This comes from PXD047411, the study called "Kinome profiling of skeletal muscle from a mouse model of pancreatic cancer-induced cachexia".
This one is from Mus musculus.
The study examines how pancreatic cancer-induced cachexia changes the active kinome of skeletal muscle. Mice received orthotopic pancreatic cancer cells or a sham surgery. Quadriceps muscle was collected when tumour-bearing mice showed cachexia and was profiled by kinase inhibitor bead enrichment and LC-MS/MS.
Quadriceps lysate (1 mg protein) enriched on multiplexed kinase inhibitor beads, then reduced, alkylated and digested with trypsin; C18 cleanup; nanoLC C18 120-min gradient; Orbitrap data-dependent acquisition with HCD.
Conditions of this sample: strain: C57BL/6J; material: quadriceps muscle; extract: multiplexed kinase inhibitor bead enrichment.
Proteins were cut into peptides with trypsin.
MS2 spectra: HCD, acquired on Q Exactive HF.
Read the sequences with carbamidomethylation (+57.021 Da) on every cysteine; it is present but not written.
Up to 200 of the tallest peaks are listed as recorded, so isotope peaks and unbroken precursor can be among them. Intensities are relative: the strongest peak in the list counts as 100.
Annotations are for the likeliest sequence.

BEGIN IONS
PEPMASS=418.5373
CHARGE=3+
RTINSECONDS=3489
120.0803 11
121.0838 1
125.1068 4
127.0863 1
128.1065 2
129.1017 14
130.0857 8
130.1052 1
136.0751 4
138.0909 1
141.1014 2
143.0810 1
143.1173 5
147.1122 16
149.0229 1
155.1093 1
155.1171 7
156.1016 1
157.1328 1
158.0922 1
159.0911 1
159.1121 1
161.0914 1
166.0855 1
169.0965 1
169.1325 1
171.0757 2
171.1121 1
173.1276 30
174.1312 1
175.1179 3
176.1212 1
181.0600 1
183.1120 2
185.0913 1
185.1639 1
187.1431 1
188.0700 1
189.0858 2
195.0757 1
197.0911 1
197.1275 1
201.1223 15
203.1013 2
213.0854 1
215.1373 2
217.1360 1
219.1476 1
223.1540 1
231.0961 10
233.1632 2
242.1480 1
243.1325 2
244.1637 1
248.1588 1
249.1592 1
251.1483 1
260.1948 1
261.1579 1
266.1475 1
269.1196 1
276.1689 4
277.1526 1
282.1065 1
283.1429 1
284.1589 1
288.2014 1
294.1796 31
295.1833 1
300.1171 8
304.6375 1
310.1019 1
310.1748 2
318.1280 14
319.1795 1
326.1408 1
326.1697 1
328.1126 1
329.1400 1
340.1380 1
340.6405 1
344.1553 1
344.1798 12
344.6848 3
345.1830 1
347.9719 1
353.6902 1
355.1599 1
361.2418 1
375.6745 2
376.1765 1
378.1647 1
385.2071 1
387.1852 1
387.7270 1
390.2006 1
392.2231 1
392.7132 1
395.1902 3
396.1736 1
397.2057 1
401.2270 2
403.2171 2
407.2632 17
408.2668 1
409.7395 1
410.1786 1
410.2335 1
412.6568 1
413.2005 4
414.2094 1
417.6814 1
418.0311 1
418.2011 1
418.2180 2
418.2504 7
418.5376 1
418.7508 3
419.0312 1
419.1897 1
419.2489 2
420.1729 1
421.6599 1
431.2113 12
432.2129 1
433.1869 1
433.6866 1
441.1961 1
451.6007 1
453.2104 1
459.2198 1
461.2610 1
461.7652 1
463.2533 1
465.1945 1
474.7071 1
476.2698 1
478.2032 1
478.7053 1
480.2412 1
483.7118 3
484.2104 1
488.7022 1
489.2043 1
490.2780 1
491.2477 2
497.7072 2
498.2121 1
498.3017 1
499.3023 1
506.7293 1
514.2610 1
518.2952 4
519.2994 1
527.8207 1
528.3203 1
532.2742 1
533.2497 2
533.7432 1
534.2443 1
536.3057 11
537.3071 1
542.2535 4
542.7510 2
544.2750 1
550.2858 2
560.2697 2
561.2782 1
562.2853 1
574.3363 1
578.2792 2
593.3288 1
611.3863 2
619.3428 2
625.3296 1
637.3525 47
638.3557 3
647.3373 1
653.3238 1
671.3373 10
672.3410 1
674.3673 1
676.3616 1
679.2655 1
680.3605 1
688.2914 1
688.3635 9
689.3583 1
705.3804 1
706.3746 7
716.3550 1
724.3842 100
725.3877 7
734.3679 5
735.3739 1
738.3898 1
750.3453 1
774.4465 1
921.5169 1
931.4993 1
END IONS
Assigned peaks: none
Candidate peptides: unknown
Observed mass: 1252.590 Da